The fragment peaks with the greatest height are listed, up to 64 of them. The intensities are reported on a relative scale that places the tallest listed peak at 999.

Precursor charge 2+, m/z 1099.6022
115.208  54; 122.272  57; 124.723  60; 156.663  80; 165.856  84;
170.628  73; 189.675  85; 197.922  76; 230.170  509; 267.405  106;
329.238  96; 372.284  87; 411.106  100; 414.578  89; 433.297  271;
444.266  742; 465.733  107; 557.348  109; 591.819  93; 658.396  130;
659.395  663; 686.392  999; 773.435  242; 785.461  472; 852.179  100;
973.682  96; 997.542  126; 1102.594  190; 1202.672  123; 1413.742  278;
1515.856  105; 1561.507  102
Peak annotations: y2 +GK(+229.16) 433.30, y4 +PE 659.40, y5 +N 773.44, y8 +SIE 1102.59, y11 +PDV 1413.74, b1 +(+229.16)-V 329.24, b2 +D 444.27, b3 +I 557.35, b4 +E 686.39, b5 +V 785.46, b7 +PD 997.54, a4 658.40, intact tag 230.17
Top candidate: (+229.16)-VDIEVPDVSIENPEGK(+229.16)
Confidence in the match: 0.99
Other possibilities: none
Mods: a TMT 6/10/11-plex tag on the N-terminus and a TMT 6/10/11-plex tag on K16
Elemental formula: C91[13C]8H162N20[15N]2O33
Matched intensity: 74%
Bonds covered: 10 of 15
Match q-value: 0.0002
Stretches of unproven order: P6-D7, S9-E11, P13-E14, G15-K16

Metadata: The biological source of the sample is Canis lupus familiaris. Recorded for this sample: strain: MDCK-II. enzyme=trypsin. Instrument = Orbitrap Fusion Lumos.